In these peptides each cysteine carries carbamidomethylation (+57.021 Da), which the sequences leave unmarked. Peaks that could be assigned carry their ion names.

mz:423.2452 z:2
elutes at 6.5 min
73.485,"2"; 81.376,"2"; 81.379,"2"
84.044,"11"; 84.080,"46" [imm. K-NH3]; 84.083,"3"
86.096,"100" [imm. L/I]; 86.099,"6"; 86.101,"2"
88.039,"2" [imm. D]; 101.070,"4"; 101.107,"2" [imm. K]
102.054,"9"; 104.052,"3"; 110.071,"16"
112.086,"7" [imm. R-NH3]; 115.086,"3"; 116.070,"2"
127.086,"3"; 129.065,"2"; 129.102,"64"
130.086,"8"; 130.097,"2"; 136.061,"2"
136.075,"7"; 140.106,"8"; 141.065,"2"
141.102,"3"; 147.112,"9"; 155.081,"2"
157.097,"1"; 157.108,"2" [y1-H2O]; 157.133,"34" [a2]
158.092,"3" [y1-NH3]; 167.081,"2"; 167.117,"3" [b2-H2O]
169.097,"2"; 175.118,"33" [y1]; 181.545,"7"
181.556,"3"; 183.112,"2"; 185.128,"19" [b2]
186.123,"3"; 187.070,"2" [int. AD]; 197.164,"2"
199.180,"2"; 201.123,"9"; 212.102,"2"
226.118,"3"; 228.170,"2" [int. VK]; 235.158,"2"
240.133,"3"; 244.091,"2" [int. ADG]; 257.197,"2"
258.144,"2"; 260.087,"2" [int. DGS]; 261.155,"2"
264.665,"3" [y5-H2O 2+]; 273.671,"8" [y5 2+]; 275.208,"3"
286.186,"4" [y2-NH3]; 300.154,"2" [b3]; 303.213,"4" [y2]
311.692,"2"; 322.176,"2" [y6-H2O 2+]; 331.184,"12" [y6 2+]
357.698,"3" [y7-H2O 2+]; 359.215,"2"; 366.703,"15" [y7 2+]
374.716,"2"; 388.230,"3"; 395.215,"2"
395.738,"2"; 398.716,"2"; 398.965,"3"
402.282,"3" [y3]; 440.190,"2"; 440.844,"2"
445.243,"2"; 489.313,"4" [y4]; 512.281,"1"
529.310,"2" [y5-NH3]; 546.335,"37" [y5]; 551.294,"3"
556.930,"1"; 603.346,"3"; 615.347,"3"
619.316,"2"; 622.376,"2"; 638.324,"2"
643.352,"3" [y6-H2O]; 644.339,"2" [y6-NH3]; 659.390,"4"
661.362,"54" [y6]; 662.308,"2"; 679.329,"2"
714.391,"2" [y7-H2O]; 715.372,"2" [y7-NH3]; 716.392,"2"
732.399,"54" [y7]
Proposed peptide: IADGSVKR (confidence 99%)
PTMs: none
Calculated monoisotopic mass: 844.4767 Da
Precursor error: -1.0 ppm
Explained intensity: 63%
Backbone bonds with an ion: 7 of 7
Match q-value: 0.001
Order not shown by the fragments: none

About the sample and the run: The study covers Escherichia coli and Homo sapiens. Recorded for this sample: strain: A549; material: cells; treatment: 4% formaldehyde fixation; dose: 1 mM labeling reagent; time: 30 min labeling; medium: Ham's F-12K with 10% FBS. Proteins were digested with trypsin. These are HCD spectra acquired on Orbitrap Eclipse.